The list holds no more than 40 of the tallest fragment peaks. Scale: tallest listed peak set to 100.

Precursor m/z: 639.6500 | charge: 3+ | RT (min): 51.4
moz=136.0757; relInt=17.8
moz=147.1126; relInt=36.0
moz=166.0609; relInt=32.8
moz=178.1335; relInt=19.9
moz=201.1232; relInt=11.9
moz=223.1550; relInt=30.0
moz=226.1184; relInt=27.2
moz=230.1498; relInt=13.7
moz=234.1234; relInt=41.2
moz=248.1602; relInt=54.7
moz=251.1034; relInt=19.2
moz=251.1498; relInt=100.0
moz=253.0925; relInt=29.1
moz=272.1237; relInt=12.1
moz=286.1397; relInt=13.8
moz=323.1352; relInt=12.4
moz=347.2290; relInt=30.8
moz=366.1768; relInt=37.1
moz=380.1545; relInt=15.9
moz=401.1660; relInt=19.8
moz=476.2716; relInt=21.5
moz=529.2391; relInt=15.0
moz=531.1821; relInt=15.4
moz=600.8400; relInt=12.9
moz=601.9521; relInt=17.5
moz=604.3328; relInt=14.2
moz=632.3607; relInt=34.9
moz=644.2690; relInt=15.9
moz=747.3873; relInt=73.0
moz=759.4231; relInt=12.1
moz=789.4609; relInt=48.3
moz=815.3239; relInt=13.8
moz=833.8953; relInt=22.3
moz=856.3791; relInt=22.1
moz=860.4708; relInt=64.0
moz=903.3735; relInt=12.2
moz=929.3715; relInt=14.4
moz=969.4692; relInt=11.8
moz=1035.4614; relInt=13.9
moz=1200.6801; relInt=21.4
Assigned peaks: b2 = 251.1498, y7 = 747.3873, y8 = 860.4708, y2 = 248.1602, b3 = 366.1768, y1 = 147.1126, y6 = 632.3607, y3 = 347.2290, a2 = 223.1550, internal-HD = 253.0925, y15²⁺ = 833.8953, y4 = 476.2716, internal-DGVE = 401.1660, imm Y = 136.0757, y16³⁺ = 601.9521, b5 = 644.2690, internal-HDYD = 531.1821, b4 = 529.2391, b8 = 929.3715, internal-LDG = 286.1397, b7 = 815.3239, y2-H2O = 230.1498, internal-DGV = 272.1237, internal-VT = 201.1232
Proposed peptides:
#1 LHDYDGNNKLDGVEVTK - 99%
Precursor error: +0.3 ppm
Bond coverage: 14 of 16
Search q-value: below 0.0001
Organism: Mytilus edulis

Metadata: In terms of species, the sample is from Mytilus edulis. Conditions of this sample: material: digestive gland mitochondria; extract: phosphoprotein enrichment; treatment: hypoxia-reoxygenation (10 min anoxia, 15 min reoxygenation). Digest: trypsin. Mass spectrometer used: Q Exactive.